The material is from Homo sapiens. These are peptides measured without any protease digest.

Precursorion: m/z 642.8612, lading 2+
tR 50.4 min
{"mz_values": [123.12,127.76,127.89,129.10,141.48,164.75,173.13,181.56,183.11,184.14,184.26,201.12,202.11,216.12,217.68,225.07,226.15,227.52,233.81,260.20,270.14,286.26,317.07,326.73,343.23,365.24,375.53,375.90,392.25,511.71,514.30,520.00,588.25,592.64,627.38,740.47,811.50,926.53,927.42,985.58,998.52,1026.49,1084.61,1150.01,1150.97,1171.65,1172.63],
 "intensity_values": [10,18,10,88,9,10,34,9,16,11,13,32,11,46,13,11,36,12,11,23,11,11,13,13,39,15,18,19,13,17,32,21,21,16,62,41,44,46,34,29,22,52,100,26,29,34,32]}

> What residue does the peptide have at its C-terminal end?
V = valine.

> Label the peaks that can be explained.
343.23 y3 +PKV
514.30 y5 +GN
627.38 y6 +L
740.47 y7 +I
811.50 y8 +A
926.53 y9 +D
1084.61 y11 +SA
1171.65 y12 +S
201.12 b2 +LS
183.11 b2-H2O
270.14 b3-H2O
173.13 a2

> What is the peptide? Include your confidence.
LSSADAILGNPKV
Est. probability: 0.99
Also possible: -

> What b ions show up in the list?
b2.